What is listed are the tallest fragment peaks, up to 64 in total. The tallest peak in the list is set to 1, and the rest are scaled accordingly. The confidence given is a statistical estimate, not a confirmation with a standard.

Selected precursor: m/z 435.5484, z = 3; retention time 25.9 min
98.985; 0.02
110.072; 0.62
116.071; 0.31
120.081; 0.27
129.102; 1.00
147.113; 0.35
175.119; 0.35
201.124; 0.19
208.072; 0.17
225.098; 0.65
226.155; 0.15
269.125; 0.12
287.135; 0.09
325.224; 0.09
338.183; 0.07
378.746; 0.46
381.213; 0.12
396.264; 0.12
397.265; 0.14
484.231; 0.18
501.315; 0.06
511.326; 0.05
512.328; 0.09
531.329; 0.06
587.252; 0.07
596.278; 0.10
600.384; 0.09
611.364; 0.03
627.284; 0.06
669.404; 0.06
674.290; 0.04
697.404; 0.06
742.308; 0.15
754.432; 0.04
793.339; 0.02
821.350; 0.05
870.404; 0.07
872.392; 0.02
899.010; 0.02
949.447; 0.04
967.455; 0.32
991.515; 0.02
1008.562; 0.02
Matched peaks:
147.113: y1 +K
381.213: y3 +SF
627.284: y5 +MD
742.308: y6 +D
870.404: y7 +K
967.455: y8 +P
484.231: y8++
596.278: y10++ +SH
201.124: b2 +LS
338.183: b3 +H
129.102: y1-H2O
949.447: y8-H2O
587.252: internal PKDMD
110.072: immonium H
120.081: immonium F
Rank 1: LSHPKDMDSFK (confidence 99%)
Formula: C57H89N15O18S
Explained intensity: 51%
Bond coverage: 8 of 10
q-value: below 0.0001
Species: Mus musculus

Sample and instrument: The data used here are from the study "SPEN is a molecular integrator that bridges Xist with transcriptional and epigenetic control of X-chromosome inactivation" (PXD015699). organism=Mus musculus. The sample: material: nuclear extract; extract: GFP-trap immunoprecipitate. The protease here was trypsin. Precursors were fragmented using HCD; instrument: Q Exactive HF-X.